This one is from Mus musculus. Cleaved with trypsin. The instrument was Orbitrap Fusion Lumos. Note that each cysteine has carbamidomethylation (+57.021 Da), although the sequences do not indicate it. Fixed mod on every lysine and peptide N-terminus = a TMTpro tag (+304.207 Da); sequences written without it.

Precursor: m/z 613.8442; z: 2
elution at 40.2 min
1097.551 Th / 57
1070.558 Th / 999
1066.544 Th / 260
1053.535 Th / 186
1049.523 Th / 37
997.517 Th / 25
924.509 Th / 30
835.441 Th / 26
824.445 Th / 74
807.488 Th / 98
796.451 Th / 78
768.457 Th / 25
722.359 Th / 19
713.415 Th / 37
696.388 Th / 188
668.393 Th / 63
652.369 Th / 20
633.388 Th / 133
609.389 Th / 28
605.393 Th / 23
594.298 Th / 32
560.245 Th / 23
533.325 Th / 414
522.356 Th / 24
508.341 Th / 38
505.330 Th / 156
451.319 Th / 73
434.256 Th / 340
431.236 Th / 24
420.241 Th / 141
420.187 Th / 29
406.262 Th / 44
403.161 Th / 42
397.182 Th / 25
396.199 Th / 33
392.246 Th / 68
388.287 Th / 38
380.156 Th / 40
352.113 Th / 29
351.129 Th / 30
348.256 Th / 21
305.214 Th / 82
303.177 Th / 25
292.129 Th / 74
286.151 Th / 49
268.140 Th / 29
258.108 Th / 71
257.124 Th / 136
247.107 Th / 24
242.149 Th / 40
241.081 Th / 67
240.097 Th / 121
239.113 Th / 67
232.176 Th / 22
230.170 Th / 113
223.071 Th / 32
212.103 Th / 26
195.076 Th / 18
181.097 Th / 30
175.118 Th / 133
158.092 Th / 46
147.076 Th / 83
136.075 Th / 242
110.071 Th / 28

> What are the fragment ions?
175.118 (y1 +R), 303.177 (y2 +Q), 431.236 (y3 +Q), 594.298 (y4 +Y), 722.359 (y5 +Q), 835.441 (y6 +L), 392.246 (b1 +S), 505.330 (b2 +L), 633.388 (b3 +Q), 796.451 (b4 +Y), 924.509 (b5 +Q), 158.092 (y1-17), 286.151 (y2-17), 605.393 (a3), 768.457 (a4), 136.075 (Y immonium), 305.214 (cleaved tag)

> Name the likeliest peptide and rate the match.
SLQYQQR
Confidence in the match: 0.99

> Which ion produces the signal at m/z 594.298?
m/z 594.298 is labelled y4, which refers to the last 4 residues (YQQR), charge 1+.

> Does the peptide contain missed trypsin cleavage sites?
No, none.

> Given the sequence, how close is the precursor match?
From the calculated m/z, 613.8443, an error of -0.1 ppm follows.